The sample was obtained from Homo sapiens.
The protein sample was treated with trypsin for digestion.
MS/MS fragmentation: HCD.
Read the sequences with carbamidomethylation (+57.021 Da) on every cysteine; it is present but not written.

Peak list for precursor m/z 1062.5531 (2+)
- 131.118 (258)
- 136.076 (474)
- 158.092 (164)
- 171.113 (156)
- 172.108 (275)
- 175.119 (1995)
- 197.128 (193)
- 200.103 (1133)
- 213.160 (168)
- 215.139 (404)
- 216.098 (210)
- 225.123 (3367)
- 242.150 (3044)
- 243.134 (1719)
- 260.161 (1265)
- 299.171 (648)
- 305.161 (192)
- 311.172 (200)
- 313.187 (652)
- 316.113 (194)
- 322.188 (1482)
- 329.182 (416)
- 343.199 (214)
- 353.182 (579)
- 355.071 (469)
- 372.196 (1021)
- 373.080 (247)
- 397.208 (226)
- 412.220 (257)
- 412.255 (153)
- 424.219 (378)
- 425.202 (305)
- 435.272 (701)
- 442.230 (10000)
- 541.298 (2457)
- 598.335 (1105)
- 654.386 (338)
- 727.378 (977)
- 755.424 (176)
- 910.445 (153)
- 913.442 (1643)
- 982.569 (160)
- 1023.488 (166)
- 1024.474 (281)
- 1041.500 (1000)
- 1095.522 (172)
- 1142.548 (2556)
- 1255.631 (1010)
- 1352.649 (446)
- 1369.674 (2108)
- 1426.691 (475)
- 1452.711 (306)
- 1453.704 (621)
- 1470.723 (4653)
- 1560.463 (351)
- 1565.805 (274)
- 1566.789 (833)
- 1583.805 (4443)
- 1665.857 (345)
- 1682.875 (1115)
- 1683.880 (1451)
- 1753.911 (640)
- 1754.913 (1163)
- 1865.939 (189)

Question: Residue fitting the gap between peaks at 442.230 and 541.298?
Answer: A difference of 99.068 is observed; it matches valine (V), residue mass 99.068.

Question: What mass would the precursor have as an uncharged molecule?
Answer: 2123.092 Da, from (m/z − 1.00728) × 2.

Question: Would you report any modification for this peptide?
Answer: Yes, it is modified: acetylation on the N-terminus.

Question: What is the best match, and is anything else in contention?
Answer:
- (+42.01)-SLQAVITNLTQGEEYLFR (prob. 99%)

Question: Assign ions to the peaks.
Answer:
136.076: imm. Y
158.092: y1-17
171.113: internal-AV
172.108: internal-QA-28
175.119: y1
200.103: internal-QA
213.160: internal-VI
215.139: a2
216.098: internal-TN
225.123: b2-18
242.150: internal-LQ
243.134: b2
299.171: internal-QAV
305.161: y2-17
311.172: internal-ITN-18
313.187: internal-LQA
316.113: internal-GEE
322.188: y2
329.182: internal-ITN
343.199: a3
353.182: b3-18
412.255: internal-LQAV
424.219: b4-18
425.202: b4-17
435.272: y3
442.230: b4
541.298: b5
598.335: y4
654.386: b6
727.378: y5
755.424: b7
913.442: y7
1023.488: y8-18
1024.474: y8-17
1041.500: y8
1142.548: y9
1255.631: y10
1352.649: y11-17
1369.674: y11
1452.711: y12-18
1453.704: y12-17
1470.723: y12
1565.805: y13-18
1566.789: y13-17
1583.805: y13
1665.857: y14-17
1682.875: y14
1683.880: y14+i
1753.911: y15
1754.913: y15+i

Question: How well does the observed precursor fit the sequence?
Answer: The m/z should be 1062.5522 in theory, so the error is +0.8 ppm.

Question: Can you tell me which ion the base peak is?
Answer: The peak at m/z 442.230 belongs to b4, i.e. the first 4 residues (SLQA), charge 1+.